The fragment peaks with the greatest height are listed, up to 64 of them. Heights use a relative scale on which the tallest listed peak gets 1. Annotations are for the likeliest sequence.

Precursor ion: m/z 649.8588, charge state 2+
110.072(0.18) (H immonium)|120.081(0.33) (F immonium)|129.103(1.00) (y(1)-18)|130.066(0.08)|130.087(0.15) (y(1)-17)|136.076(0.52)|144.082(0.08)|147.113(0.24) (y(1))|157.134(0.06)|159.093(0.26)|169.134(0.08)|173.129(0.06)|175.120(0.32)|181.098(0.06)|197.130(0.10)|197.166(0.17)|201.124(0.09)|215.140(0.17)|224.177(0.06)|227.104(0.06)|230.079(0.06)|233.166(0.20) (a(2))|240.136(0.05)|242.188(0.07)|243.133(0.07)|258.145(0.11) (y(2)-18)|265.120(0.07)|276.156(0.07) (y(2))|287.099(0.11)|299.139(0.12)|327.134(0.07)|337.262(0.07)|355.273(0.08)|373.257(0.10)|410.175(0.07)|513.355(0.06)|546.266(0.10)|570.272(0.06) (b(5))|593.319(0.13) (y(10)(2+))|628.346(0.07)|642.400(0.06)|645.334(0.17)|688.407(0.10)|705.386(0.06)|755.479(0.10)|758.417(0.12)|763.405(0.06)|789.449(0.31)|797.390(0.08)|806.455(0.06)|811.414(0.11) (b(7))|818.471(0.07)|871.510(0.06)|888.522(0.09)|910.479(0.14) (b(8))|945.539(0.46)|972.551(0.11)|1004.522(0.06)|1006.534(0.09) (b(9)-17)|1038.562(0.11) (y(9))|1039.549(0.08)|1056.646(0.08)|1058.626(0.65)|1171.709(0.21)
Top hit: LFGDHLQVLEK
Confidence: 0.99
Formula: C60H95N15O17
Calculated monoisotopic mass: 1297.7030 Da
Backbone bonds with an ion: 7 of 10
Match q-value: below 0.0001
Order taken from the database: G3-H5, L6-Q7

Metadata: Proteins were digested with trypsin. Fragmentation used: HCD.